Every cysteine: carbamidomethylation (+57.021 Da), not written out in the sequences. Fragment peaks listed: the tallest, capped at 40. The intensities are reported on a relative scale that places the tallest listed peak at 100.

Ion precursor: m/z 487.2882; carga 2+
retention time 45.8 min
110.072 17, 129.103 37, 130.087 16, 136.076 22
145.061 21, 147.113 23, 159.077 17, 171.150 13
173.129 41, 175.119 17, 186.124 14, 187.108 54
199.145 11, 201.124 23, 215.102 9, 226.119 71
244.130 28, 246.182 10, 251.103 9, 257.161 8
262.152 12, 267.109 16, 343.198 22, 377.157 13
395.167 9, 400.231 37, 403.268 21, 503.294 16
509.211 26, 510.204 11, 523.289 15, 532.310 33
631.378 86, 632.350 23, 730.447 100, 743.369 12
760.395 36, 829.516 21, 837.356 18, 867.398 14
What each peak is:
147.113,y1
403.268,y4
532.310,y5
631.378,y6
730.447,y7
829.516,y8
145.061,b1
244.130,b2
343.198,b3
129.103,y1-H2O
130.087,y1-NH3
226.119,b2-H2O
171.150,internal-VV-CO
186.124,internal-GK
199.145,internal-VV
257.161,internal-AGK
Interpretation: [+43.0058]-TVVVEAGKK
Assignment confidence: high, 99%
Modifications: carbamylation on the N-terminus
Chemical formula: C42H76N12O14
Error: +1.5 ppm
Bonds covered: 6 of 8
Protein match: TOX high mobility group box family member 4 (TOX4, O94842)
Location: 200-208
Protein's organism: Homo sapiens

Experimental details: Sample organism: Homo sapiens. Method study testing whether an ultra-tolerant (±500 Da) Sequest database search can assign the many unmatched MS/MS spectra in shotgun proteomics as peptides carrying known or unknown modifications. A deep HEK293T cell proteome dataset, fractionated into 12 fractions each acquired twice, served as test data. Experimental condition: strain: HEK293T; material: cells; method: Q Exactive, data-dependent MS/MS. The digest was prepared with trypsin. The peptide ions were fragmented by HCD.